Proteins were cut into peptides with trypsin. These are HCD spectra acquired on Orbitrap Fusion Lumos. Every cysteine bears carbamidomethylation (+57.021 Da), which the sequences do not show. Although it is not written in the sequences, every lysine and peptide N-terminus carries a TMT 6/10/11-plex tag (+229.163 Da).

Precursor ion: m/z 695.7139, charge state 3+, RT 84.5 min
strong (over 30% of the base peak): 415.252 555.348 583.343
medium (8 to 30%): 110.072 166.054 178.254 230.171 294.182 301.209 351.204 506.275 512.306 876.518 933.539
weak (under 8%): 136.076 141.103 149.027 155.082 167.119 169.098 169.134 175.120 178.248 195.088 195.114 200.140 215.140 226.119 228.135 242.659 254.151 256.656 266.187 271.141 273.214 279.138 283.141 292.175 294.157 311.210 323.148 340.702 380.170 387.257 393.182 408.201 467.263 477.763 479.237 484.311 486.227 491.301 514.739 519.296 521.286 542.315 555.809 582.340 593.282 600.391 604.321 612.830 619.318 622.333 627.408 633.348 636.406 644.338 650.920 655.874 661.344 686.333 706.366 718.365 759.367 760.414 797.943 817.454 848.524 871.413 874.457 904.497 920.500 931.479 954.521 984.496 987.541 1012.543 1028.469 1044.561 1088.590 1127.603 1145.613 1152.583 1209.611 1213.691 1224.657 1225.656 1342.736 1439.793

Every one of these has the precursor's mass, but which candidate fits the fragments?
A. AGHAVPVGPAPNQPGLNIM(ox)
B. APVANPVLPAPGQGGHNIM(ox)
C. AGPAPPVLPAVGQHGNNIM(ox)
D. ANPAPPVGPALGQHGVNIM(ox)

D; ANPAPPVGPALGQHGVNIM(ox). Matched b and y ions: 4 for A, 5 for B, 4 for C and 14 for D.

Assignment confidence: very strong, 99%
Peaks accounted for:
ion	m/z
imm H	110.07
int PA-CO	141.10
int GP	155.08
y1	166.05
int PP-CO	167.12
int PA	169.10
int HG	195.09
int PP	195.11
int NI-CO	200.14
y2-CH4SO	215.14
int GPA	226.12
int NI	228.14
tag ion	230.17
int PVG	254.15
int GVN	271.14
a1	273.21
y2	279.14
int NPA	283.14
int HGV	294.16
int PPV	294.18
b1	301.21
int GQH	323.15
int PPVG	351.20
int GQHG	380.17
a2	387.26
y3	393.18
int HGVN	408.20
b2	415.25
int PALGQ	467.26
a3	484.31
b3	512.31
int PAPPVG	519.30
a4	555.35
b4	583.34
int PALGQH	604.32
y6-CH4SO	622.33
y6	686.33
a7	848.52
y8	871.41
b7	876.52
y9-CH4SO	920.50
b8	933.54
y9	984.50
y11-CH4SO	1088.59
y12-CH4SO	1145.61
y11	1152.58
y12	1209.61